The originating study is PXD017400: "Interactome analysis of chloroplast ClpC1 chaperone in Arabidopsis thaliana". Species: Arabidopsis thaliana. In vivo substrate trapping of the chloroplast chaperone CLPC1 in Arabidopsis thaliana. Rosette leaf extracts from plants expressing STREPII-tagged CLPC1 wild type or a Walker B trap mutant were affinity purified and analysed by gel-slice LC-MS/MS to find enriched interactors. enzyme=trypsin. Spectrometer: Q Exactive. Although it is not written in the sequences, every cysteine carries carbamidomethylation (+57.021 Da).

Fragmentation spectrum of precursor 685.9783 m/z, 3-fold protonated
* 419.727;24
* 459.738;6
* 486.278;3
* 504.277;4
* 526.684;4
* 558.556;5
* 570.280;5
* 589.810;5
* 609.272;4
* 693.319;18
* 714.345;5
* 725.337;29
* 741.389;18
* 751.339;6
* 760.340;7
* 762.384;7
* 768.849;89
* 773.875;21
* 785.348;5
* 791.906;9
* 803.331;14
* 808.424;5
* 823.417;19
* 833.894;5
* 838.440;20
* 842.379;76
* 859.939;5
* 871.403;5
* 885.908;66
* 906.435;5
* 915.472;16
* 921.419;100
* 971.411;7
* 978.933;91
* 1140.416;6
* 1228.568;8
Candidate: VDASFSSQSNDREESELR
Probability correct: 90%
Close rivals: none found
Mods: none | Precursor mass error: -0.5 ppm | Intensity explained: 65% | Observed mass: 2054.913 Da
Fragment matches:
* 419.727;24 [?]
* 459.738;6 [y7(2+)]
* 486.278;3 [?]
* 504.277;4 [y4]
* 526.684;4 [?]
* 558.556;5 [?]
* 570.280;5 [?]
* 589.810;5 [?]
* 609.272;4 [y10-NH3(2+)]
* 693.319;18 [?]
* 714.345;5 [?]
* 725.337;29 [y12(2+)]
* 741.389;18 [?]
* 751.339;6 [?]
* 760.340;7 [y13-NH3(2+)]
* 762.384;7 [?]
* 768.849;89 [y13(2+)]
* 773.875;21 [?]
* 785.348;5 [?]
* 791.906;9 [?]
* 803.331;14 [?]
* 808.424;5 [?]
* 823.417;19 [?]
* 833.894;5 [?]
* 838.440;20 [?]
* 842.379;76 [y14(2+)]
* 859.939;5 [?]
* 871.403;5 [?]
* 885.908;66 [y15(2+)]
* 906.435;5 [?]
* 915.472;16 [?]
* 921.419;100 [y16(2+)]
* 971.411;7 [?]
* 978.933;91 [y17(2+)]
* 1140.416;6 [?]
* 1228.568;8 [?]